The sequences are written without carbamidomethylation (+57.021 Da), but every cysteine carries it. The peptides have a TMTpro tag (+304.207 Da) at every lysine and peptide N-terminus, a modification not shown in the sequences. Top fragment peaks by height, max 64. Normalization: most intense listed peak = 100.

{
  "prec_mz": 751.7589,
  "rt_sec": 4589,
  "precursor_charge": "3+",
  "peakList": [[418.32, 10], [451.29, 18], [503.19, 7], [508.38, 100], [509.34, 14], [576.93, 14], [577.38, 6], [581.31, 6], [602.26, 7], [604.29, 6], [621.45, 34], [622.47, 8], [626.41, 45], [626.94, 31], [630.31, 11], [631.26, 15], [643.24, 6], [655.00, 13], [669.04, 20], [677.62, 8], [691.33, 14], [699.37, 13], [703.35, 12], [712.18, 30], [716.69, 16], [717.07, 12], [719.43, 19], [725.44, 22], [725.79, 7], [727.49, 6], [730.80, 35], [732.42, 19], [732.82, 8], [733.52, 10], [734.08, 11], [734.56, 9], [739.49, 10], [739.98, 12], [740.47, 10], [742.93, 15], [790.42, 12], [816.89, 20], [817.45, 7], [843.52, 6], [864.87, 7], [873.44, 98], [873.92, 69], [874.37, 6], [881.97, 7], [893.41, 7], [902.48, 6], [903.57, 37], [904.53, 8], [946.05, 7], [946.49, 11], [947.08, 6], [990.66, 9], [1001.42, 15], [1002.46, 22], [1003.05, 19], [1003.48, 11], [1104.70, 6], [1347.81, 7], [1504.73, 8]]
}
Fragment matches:
y1 +K: 451.29
y2 +G: 508.38
y3 +I: 621.45
y11++: 732.42
b1 +I: 418.32
b4 +DSV: 719.43
b5 +A: 790.42
b6 +L: 903.57
b7 +S: 990.66
b8 +N: 1104.70
b9++ +G: 581.31
b11++ +DE: 703.35
b12 +V: 1504.73
b13++ +Q: 816.89
b14++ +I: 873.44
y2 isotope: 509.34
y3 isotope: 622.47
b6 isotope: 904.53
Possible identities:
  IDSVALSNGDEVQIGK, 0.99
Theoretical neutral mass: 2252.2509 Da
Error: +1.8 ppm
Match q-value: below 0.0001
Neutral mass: 2252.255 Da
Residues the ladder does not order: D2-V4, D10-E11

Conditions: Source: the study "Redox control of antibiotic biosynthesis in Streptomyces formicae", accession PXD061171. Organism: Streptomyces formicae. Sample details: material: whole-cell biomass; medium: SFM agar; time: 5 days growth. Digestion of the proteins employed trypsin. How were the spectra acquired? On Orbitrap Eclipse, using CID. Fragment m/z values are accurate only to about 0.5.